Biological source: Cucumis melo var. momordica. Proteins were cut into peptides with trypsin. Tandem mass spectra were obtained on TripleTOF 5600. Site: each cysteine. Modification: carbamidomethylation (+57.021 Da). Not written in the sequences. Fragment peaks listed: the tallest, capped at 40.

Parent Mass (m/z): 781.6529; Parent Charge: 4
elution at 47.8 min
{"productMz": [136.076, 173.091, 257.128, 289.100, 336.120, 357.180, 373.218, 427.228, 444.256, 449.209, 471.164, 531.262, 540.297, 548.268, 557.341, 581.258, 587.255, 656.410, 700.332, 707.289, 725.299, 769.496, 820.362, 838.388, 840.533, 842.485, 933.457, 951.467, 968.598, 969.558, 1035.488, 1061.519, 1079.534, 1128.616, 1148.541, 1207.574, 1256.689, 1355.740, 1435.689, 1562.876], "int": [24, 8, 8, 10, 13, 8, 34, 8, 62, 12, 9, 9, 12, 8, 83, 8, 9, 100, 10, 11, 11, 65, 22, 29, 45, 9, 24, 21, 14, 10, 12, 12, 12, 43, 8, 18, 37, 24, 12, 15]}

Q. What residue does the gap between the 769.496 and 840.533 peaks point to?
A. They sit 71.037 apart, and that matches alanine (A) (residue mass 71.037).

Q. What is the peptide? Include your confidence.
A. {"TATFCSGILQQLDYGLVQCQALVLAPTR": "99%"}

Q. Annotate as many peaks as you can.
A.
y6: 656.41
y5: 557.34
y7: 769.50
y4: 444.26
y8: 840.53
y10: 1128.62
y11: 1256.69
y3: 373.22
b8: 838.39
y12: 1355.74
immonium Y: 136.08
b9-H2O: 933.46
b8-H2O: 820.36
b9: 951.47
b11: 1207.57
y9: 968.60
int. DYG: 336.12
b10-H2O: 1061.52
b13: 1435.69
b10: 1079.53
b7: 725.30
b7-H2O: 707.29
int. QC: 289.10
b2: 173.09
int. QLD: 357.18
y4-NH3: 427.23

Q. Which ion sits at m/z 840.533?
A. m/z 840.533 is due to y8, that is, the last 8 residues (ALVLAPTR), charge 1+.

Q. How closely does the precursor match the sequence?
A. The deviation from the calculated m/z of 781.6546 is -2.2 ppm.

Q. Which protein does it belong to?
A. RNA helicase (E5676_scaffold347G001030, A0A5D3BWN0), residues 180 to 207.

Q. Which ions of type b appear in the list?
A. b2, b7, b8, b9, b10, b11 and b13.